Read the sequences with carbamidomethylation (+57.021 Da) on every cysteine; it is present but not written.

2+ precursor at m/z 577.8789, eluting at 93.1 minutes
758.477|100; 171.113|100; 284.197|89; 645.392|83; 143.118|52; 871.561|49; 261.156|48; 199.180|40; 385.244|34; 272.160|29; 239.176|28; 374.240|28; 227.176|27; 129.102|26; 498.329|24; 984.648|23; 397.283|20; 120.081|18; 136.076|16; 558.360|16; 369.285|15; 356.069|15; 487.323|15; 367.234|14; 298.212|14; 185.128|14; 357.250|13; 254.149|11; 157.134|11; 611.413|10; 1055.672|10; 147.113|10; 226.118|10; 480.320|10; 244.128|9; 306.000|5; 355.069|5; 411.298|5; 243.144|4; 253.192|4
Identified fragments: 147.113 y1; 261.156 y2; 374.240 y3; 487.323 y4; 558.360 y5; 645.392 y6; 758.477 y7; 871.561 y8; 984.648 y9; 171.113 b2; 284.197 b3; 397.283 b4; 129.102 y1-H2O; 243.144 y2-H2O; 244.128 y2-NH3; 143.118 a2; 369.285 a4; 157.134 AL-CO internal; 185.128 AL internal; 199.180 LL-CO internal; 227.176 LL internal; 254.149 ISA-H2O internal; 272.160 ISA internal; 298.212 ALL internal; 385.244 LISA internal; 411.298 ALLI internal
Best candidate: VALLISALLNK, probability 0.99
Precursor error: -0.2 ppm
Bond coverage: 9 of 10
Organism: Clostridioides difficile
Residues whose order the peaks leave open: V1-A2

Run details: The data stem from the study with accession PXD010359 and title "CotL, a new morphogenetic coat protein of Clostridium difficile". Source organism: Clostridioides difficile 630. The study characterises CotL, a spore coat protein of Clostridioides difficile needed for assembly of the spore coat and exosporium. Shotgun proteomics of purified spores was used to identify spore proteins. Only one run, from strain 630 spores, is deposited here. Conditions of this sample: strain: 630; material: spores; extract: total spore proteins, urea 8 M. Enzyme: trypsin. Instrument and fragmentation method: Q Exactive HF, HCD.